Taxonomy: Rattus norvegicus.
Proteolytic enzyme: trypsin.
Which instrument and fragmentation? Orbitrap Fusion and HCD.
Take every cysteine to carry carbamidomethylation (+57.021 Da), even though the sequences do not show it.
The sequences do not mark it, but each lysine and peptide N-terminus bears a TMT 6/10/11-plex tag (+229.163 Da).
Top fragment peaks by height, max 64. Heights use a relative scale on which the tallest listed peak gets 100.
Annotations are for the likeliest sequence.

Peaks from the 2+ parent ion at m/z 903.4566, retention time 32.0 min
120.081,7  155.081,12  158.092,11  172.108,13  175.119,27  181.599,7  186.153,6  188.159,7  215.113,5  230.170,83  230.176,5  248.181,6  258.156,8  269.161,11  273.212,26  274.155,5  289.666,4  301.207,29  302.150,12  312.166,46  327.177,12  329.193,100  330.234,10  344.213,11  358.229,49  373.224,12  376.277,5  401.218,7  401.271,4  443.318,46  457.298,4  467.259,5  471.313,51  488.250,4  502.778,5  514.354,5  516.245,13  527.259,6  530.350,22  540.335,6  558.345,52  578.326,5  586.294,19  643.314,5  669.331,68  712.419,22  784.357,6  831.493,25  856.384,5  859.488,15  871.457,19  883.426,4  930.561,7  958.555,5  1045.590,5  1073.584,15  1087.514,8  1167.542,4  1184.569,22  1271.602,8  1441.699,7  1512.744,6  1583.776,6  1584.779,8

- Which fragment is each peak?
  175.119 [y1+]; 329.193 [y3+]; 586.294 [y6+]; 301.207 [b1+]; 358.229 [b2+]; 471.313 [b3+]; 558.345 [b4+]; 712.419 [b6+]; 859.488 [b7+]; 958.555 [b8+]; 1073.584 [b9+]; 158.092 [y1-NH3+]; 215.113 [y2-NH3+]; 312.166 [y3-NH3+]; 669.331 [y7-CH4SO+]; 784.357 [y8-CH4SO+]; 883.426 [y9-CH4SO+]; 1087.514 [y11-CH4SO+]; 1184.569 [y12-CH4SO+]; 1271.602 [y13-CH4SO+]; 1441.699 [y15-CH4SO+]; 540.335 [b4-H2O+]; 273.212 [a1+]; 330.234 [a2+]; 443.318 [a3+]; 530.350 [a4+]; 831.493 [a7+]; 930.561 [a8+]; 1045.590 [a9+]; 871.457 [precursor-CH4SO++]; 155.081 [PG internal]; 302.150 [PGF internal]; 401.218 [PGFV internal]; 516.245 [PGFVD internal]; 120.081 [Imm-F]; 230.170 [intact tag]

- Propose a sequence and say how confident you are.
  AGLSPGFVDM[+15.9949]GAEPGR
Confidence: almost certain, 99%

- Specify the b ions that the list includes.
  b1, b2, b3, b4, b6, b7, b8 and b9.